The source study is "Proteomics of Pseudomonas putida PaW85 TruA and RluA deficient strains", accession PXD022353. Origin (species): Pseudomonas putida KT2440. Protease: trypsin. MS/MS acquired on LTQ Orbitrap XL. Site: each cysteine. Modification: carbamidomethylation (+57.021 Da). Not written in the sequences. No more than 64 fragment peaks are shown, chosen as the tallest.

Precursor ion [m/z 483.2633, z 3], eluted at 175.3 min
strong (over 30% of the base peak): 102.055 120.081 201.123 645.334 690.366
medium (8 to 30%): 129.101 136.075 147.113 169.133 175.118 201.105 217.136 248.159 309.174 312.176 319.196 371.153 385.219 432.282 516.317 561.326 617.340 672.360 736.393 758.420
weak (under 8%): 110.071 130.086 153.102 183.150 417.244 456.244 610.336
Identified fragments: 147.11 = y(1), 248.16 = y(2), 319.20 = y(3), 432.28 = y(4), 561.33 = y(5), 690.37 = y(6), 610.34 = y(10)++, 385.22 = b(3), 645.33 = b(5), 758.42 = b(6), 129.10 = y(1)-H2O, 130.09 = y(1)-NH3, 672.36 = y(6)-H2O, 201.12 = a(2), 617.34 = a(5), 102.06 = immonium E, 136.08 = immonium Y
Match: DLRPYLEELATK (secure, 99%)
Share of listed intensity explained: 68%
Bonds covered: 9 of 11
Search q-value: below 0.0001
Organism: Pseudomonas putida
Observed mass: 1446.768 Da
Residues whose order the peaks leave open: D1-L2, P4-Y5